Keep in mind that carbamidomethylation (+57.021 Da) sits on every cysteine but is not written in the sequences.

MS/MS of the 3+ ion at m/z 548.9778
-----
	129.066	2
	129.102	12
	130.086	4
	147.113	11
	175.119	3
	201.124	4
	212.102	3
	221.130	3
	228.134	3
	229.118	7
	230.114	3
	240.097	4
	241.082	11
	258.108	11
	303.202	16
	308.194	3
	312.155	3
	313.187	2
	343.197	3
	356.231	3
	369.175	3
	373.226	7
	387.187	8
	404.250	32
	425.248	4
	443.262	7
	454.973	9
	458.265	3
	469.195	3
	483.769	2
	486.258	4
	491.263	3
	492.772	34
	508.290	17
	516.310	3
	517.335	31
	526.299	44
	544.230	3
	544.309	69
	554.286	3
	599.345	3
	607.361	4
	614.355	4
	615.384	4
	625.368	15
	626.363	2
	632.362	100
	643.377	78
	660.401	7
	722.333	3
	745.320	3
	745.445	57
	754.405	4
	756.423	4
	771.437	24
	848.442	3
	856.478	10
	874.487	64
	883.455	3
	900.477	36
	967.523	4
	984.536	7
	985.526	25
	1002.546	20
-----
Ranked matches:
* KGLGSTVQEIDLTGVK [almost certain]
Elemental formula: C71H125N19O25
Calculated monoisotopic mass: 1643.9094 Da
Share of listed intensity explained: 87%
Bond coverage: 11 of 15
From protein: Isochorismatase domain-containing protein 1 (ISOC1, Q96CN7)
Precursor neutral mass: 1643.912 Da
Stretches of unproven order: K1-G4, G14-V15
Fragment annotation: y6 at 632.362, b7 at 643.377, b6 at 544.309, y8 at 874.487, y7 at 745.445, b6-H2O at 526.299, b9 at 900.477, y9-H2O++ at 492.772, y4 at 404.250, y5 at 517.335, y9-NH3 at 985.526, b8 at 771.437, y9 at 1002.546, y3 at 303.202, b7-H2O at 625.368, y1-H2O at 129.102, y1 at 147.113, QE internal at 258.108, y8-H2O at 856.478, DLTG internal at 387.187, ID internal at 229.118, y9-H2O at 984.536, b5 at 443.262, y7++ at 373.226, a7 at 615.384, b5-H2O at 425.248, TV internal at 201.124, y1-NH3 at 130.086, QE-H2O internal at 240.097, b8-NH3 at 754.405, y6-H2O at 614.355, b4 at 356.231, b9-NH3 at 883.455, QE-CO internal at 230.114, VQ internal at 228.134, a6 at 516.310, b7-H2O++ at 313.187

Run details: organism=Homo sapiens. Dissociation method: HCD.